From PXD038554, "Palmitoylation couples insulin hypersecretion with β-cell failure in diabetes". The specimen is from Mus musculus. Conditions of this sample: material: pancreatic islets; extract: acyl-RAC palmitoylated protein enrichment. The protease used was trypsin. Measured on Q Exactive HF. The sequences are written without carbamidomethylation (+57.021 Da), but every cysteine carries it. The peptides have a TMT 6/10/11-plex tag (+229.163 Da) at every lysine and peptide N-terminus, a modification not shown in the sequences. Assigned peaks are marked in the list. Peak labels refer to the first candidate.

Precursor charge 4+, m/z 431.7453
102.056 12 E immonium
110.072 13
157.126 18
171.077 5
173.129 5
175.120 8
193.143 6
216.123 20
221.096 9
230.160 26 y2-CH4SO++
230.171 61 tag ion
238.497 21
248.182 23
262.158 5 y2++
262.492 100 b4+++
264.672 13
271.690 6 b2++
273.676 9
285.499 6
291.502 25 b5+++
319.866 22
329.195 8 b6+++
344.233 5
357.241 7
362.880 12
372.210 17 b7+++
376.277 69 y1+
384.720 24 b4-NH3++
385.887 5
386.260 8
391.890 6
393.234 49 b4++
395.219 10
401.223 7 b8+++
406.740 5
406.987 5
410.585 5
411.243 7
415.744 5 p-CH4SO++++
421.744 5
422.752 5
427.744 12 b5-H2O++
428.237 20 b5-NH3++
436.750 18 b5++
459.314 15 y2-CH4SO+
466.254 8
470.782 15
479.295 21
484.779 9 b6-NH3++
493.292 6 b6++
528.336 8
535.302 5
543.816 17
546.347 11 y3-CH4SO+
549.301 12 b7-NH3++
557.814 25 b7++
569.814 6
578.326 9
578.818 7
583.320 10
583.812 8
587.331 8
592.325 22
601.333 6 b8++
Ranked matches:
#1 RRQDSLESM(ox)K | almost certain, 98%
Theoretical neutral mass: 1722.9452 Da
Intensity explained: 57%
Bond coverage: 7 of 9
Species: Mus musculus
Observed mass: 1722.952 Da